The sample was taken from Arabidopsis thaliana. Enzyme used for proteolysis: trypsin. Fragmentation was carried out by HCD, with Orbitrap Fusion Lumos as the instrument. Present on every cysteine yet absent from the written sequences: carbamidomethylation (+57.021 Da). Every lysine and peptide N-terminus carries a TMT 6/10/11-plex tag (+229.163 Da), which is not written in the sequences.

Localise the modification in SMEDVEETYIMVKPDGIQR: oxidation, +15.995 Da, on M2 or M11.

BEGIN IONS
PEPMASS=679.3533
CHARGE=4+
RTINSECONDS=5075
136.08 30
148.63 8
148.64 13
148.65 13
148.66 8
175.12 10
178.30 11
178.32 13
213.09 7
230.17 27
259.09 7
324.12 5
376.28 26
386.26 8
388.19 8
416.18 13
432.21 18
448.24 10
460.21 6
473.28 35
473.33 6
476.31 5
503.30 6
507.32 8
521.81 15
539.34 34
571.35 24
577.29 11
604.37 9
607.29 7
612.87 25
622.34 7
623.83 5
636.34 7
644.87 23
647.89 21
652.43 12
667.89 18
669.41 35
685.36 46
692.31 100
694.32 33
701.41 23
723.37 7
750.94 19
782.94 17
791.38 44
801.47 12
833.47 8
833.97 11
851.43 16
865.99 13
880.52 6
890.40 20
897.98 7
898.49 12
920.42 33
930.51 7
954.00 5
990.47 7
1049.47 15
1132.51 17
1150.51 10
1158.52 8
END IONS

Modification at M11 explains b4 at 692.31, b5 at 791.38 and b6 at 920.42; modification at M2 does not. The modified site is M11, giving SMEDVEETYIM(+15.99)VKPDGIQR.

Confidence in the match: 99%
Interpreted peaks: imm(Y) 136.08 | y1 175.12 | internal PD 213.09 | tag ion 230.17 | internal EE 259.09 | b2 448.24 | y4 473.28 | y7²⁺ 521.81 | y8²⁺ 571.35 | b3 577.29 | internal M(+15.99)VK 604.37 | y9-CH4SO²⁺ 612.87 | y9²⁺ 644.87 | y10-CH4SO²⁺ 669.41 | y6 685.36 | b4 692.31 | y10²⁺ 701.41 | y11-CH4SO²⁺ 750.94 | y11²⁺ 782.94 | b5 791.38 | y12-CH4SO²⁺ 801.47 | y12²⁺ 833.47 | y12²⁺ M+1 833.97 | y13-CH4SO²⁺ 865.99 | y13²⁺ 897.98 | y13²⁺ M+1 898.49 | b6 920.42 | b7 1049.47 | b8-H2O 1132.51 | b8 1150.51